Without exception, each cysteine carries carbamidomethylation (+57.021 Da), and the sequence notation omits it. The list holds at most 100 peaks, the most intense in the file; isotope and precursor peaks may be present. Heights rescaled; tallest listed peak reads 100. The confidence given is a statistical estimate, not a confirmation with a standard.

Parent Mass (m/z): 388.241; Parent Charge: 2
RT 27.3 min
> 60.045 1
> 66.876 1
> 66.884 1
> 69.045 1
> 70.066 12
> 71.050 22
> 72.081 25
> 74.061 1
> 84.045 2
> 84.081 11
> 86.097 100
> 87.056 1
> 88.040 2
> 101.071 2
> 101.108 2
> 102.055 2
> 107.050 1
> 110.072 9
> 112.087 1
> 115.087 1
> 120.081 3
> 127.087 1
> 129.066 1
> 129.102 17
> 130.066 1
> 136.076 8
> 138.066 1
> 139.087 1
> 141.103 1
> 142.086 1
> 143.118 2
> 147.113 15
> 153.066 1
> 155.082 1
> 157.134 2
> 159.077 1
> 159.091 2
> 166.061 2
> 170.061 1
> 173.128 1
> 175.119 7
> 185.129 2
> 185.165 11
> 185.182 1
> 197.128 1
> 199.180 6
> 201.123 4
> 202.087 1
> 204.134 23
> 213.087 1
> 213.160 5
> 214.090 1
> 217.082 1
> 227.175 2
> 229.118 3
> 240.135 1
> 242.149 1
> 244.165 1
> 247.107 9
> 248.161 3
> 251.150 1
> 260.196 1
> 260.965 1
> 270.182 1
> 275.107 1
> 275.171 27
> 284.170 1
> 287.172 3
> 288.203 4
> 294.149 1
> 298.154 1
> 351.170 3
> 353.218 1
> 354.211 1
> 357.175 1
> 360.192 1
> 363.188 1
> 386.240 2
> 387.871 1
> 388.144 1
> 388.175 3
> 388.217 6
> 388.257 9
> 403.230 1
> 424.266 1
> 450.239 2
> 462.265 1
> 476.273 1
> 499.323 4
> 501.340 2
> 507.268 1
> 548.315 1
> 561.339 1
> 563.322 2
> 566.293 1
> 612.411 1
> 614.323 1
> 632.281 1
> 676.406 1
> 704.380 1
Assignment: VLLVGM[+15.9949]K [almost certain]
Molecular formula: C35H66N8O9S | Calculated monoisotopic mass: 774.4673 Da | Cleavages seen: 6 of 6 | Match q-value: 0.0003 | Order taken from the database: none
Identified fragments: 147.11: y1, 294.15: y2, 351.17: y3, 450.24: y4, 563.32: y5, 676.41: y6, 213.16: b2, 129.10: y1-H2O, 287.17: y3-CH4SO, 386.24: y4-CH4SO, 499.32: y5-CH4SO, 612.41: y6-CH4SO, 185.17: a2, 199.18: internal LL-CO, 227.18: internal LL, 270.18: internal LVG, 72.08: Imm-V, 84.08: Imm-K-NH3, 86.10: Imm-L/I, 101.11: Imm-K

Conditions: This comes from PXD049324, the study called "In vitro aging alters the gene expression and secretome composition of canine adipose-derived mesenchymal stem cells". Taxon: Canis lupus familiaris. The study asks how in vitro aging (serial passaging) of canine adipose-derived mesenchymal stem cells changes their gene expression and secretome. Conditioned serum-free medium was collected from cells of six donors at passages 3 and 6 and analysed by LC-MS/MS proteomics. Sample conditions: strain: adipose-derived mesenchymal stem cells; material: secretome (conditioned culture medium); health: healthy donor; medium: serum-free DMEM low glucose, 48 h; extract: TCA/deoxycholate protein precipitation, trypsin digest. Digestion of the proteins employed trypsin. The data come from Q Exactive Plus.